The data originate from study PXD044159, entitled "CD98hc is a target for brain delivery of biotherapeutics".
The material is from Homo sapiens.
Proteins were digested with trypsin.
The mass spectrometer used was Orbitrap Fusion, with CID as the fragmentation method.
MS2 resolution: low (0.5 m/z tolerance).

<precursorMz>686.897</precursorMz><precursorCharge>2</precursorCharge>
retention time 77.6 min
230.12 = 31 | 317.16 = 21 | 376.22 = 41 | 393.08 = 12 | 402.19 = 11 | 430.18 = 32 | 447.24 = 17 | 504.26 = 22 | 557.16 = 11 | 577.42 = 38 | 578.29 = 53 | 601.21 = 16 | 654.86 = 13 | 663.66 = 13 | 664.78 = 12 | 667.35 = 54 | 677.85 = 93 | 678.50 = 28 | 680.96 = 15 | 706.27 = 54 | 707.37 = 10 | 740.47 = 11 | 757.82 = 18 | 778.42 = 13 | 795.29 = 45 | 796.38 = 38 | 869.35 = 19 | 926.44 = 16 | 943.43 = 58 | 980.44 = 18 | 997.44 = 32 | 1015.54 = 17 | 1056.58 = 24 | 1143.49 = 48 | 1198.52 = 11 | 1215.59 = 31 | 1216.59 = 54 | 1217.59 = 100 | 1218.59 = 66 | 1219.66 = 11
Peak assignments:
- y1 +K(+229.16), 376.22
- y2 +Q, 504.26
- y3 +Y, 667.35
- y4 +E, 796.38
- y5 +F, 943.43
- y6 +L, 1056.58
- b1 +(+229.16)-S, 317.16
- b2 +L, 430.18
- b3 +F, 577.42
- b4 +E, 706.27
- b5 +Y, 869.35
- b6 +Q, 997.44
- y4-H2O, 778.42
- y5-NH3, 926.44
- b6-NH3, 980.44
- a2, 402.19
- precursor-H2O++, 677.85
- b4 iso1, 707.37
Match: (+229.16)-SLFEYQK(+229.16)
Probability correct: 0.99
Competing matches: none close
Chemical formula: C59[13C]8H103N11[15N]2O17
Calculated mass: 1371.7804 Da
Explained intensity: 48%
Bond coverage: 6 of 6
Source protein: Fibrinogen alpha chain (FGA, P02671)
Taxon: Homo sapiens
Observed mass: 1371.779 Da
Specificity: one end was not made by the enzyme
Order taken from the database: none